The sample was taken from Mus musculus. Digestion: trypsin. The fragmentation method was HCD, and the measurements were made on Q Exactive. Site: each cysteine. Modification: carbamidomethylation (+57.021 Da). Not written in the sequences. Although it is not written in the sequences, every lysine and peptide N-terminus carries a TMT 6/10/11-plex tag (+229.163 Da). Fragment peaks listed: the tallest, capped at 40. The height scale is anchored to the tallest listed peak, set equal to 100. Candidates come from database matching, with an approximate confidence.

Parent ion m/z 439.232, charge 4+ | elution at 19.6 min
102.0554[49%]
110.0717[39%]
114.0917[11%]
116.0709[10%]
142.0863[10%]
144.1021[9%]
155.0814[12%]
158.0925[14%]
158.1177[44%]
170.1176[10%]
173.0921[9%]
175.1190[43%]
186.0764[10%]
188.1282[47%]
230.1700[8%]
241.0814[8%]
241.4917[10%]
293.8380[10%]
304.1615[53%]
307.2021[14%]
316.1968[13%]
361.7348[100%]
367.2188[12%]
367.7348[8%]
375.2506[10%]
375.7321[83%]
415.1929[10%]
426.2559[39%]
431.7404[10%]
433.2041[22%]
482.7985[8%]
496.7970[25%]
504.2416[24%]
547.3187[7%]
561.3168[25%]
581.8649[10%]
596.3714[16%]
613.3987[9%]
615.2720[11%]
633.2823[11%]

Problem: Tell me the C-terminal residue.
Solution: Arginine, R.

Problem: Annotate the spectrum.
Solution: 175.1190 (y1) | 304.1615 (y2) | 433.2041 (y3) | 504.2416 (y4) | 633.2823 (y5) | 613.3987 (b3) | 307.2021 (b3++) | 375.7321 (b4++) | 293.8380 (b5+++) | 496.7970 (b6++) | 561.3168 (b7++) | 158.0925 (y1-NH3) | 415.1929 (y3-H2O) | 615.2720 (y5-H2O) | 596.3714 (b3-NH3) | 367.2188 (b4-NH3++) | 431.7404 (b5-NH3++) | 102.0554 (immonium E) | 110.0717 (immonium H) | 230.1700 (intact tag)

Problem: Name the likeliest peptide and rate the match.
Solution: RVQHELEEAEER (near certain, 99%)

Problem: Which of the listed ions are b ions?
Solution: b3, b4, b5, b6 and b7.